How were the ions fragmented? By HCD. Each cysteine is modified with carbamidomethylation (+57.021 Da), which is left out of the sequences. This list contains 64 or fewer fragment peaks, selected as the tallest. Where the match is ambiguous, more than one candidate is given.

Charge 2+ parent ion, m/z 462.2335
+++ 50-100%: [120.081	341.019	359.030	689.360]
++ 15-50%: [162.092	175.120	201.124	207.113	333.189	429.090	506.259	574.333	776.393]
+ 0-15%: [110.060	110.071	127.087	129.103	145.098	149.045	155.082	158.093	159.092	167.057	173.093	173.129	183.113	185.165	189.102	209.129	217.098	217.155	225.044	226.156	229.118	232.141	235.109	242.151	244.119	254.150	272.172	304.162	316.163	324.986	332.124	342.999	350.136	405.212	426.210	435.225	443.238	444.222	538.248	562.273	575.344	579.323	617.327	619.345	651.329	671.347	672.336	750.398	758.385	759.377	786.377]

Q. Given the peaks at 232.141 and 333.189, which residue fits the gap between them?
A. Here the gap is 101.048, a match for threonine (T) with its residue mass of 101.048.

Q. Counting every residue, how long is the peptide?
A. It has 8 residues.

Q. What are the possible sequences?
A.
1. FSDIQTGR	0.99

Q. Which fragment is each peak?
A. F immonium (120.081) | y1-NH3+ (158.093) | y1+ (175.120) | internal DI-CO (201.124) | a2+ (207.113) | b2-H2O+ (217.098) | internal DI (229.118) | y2+ (232.141) | b2+ (235.109) | internal IQ (242.151) | y3-NH3+ (316.163) | b3-H2O+ (332.124) | y3+ (333.189) | b3+ (350.136) | y4-H2O+ (443.238) | y4-NH3+ (444.222) | y5+ (574.333) | y6-H2O+ (671.347) | y6-NH3+ (672.336) | y6+ (689.360) | y7-H2O+ (758.385) | y7+ (776.393)

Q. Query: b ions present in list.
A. b2 and b3.